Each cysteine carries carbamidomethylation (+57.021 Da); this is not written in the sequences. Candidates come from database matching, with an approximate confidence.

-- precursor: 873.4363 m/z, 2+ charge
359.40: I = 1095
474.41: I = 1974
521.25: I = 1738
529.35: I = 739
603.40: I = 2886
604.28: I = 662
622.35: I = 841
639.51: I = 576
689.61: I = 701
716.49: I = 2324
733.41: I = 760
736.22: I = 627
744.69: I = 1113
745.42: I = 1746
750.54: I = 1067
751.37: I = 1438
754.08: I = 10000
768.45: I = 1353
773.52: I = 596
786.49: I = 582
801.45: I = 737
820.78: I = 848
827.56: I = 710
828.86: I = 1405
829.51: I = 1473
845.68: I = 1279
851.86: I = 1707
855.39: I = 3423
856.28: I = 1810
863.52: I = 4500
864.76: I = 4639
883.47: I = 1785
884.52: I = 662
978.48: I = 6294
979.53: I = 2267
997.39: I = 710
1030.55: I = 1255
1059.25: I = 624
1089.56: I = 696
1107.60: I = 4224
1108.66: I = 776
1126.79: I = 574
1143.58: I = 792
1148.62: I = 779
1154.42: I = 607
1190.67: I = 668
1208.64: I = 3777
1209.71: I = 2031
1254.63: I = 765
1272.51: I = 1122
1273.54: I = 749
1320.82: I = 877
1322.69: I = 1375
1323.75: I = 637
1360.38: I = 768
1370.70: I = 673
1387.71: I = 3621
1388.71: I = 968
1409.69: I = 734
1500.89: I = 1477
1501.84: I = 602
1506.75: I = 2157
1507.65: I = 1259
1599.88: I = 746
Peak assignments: 754.08 y13++, 978.48 y8, 864.76 precursor-H2O++, 863.52 y7, 1107.60 y9, 1208.64 y10, 1387.71 b12, 603.40 y5, 716.49 y6, 979.53 y8 isotope, 1506.75 y13, 1209.71 y10 isotope, 474.41 y4, 883.47 b8, 521.25 b5-NH3, 1500.89 b13, 751.37 b7-NH3, 1322.69 y11, 768.45 b7, 1507.65 y13 isotope, 1030.55 b9, 1272.51 b11, 359.40 y3, 1388.71 b12 isotope, 622.35 b6-NH3, 1143.58 b10, 1108.66 y9 isotope, 1254.63 b11-H2O, 1273.54 b11 isotope, 1599.88 b14, 1409.69 y12, 1089.56 y9-H2O, 1370.70 b12-NH3, 1190.67 y10-H2O, 604.28 y5 isotope, 884.52 b8 isotope, 1323.75 y11 isotope, 1501.84 b13 isotope, 639.51 b6
Peptide: [Ammonia-loss]-QKPSNTEDFIEDIVK
Reliability: 99%
Chemical formula: C77H120N18O28 | Calculated monoisotopic mass: 1744.8519 Da | Bonds covered: 13 of 14 | Protein: ATP-dependent DNA helicase Q1 (RECQL, P46063) | Protein positions: 292-306 | Taxon: Homo sapiens | Observed mass: 1744.858 Da

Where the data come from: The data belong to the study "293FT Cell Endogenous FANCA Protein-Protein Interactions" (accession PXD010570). The specimen is from Homo sapiens. Experimental condition: strain: 293FT; material: cell lysate immunoprecipitate; extract: co-immunoprecipitation, in-gel tryptic digest. The fragment scans are low resolution (about ±0.5 m/z).